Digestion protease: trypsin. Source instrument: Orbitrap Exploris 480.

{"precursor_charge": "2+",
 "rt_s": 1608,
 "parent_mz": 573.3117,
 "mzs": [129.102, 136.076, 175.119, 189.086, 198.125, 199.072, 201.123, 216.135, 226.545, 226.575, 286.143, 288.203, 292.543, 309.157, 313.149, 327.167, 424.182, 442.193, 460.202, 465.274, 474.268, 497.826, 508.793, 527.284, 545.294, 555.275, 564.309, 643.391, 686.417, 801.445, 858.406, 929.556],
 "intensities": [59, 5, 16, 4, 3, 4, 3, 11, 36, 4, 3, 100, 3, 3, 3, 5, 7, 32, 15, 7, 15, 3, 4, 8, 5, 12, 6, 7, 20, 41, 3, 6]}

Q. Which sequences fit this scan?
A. ESKDIVADIR
Confidence: 0.99

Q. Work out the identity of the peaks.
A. {"288.203": "y2", "801.445": "y7", "442.193": "b4-H2O", "686.417": "y6", "175.119": "y1", "460.202": "b4", "474.268": "y4", "555.275": "b5-H2O", "216.135": "internal-SK", "465.274": "y8^2", "564.309": "prec-H2O^2", "327.167": "b3-H2O", "508.793": "y9^2", "199.072": "b2-H2O", "189.086": "a2", "858.406": "b8", "198.125": "internal-SK-H2O"}

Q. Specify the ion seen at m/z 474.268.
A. The ion y4 accounts for m/z 474.268: the last 4 residues (ADIR), charge 1+.

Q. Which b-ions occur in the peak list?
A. b4 and b8.

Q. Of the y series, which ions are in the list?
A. y1, y2, y4, y6, y7, y8 and y9.

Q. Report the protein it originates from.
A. alcohol dehydrogenase (DAEQUDRAFT_725868, A0A165QTF4, Daedalea quercina), residues 339 to 348; number of other genes with the same peptide: 1.